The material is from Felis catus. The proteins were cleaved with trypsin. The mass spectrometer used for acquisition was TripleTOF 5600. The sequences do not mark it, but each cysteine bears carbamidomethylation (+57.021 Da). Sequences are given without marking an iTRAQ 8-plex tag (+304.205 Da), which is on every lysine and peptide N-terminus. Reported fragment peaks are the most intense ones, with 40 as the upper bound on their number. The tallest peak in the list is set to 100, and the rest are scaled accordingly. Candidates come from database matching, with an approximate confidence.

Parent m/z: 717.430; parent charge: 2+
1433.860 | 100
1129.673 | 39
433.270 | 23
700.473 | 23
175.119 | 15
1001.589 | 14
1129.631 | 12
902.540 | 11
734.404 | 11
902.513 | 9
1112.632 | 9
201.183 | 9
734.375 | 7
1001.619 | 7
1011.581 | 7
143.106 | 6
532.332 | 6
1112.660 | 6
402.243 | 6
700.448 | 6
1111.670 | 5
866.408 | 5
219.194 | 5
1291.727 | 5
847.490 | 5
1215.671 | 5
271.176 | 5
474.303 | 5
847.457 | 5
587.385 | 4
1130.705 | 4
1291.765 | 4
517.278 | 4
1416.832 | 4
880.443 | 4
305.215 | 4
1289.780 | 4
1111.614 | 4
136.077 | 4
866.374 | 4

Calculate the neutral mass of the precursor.
Take the m/z, subtract 1.00728, multiply what remains by 2, and you get 1432.845 Da.

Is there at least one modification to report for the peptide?
No.

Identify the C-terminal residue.
R, arginine.

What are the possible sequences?
QVSDLISVLR [secure, 99%]

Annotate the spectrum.
175.12 -> y1, 474.30 -> y4, 587.39 -> y5, 700.47 -> y6, 902.54 -> y8, 1001.59 -> y9, 433.27 -> b1, 532.33 -> b2, 734.40 -> b4, 847.49 -> b5, 271.18 -> y2-NH3, 1129.63 -> b8-NH3, 1433.86 -> parent, 305.22 -> tag ion

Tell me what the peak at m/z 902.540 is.
Ion: y8. m/z: 902.540. Corresponds to the last 8 residues (SDLISVLR), charge 1+.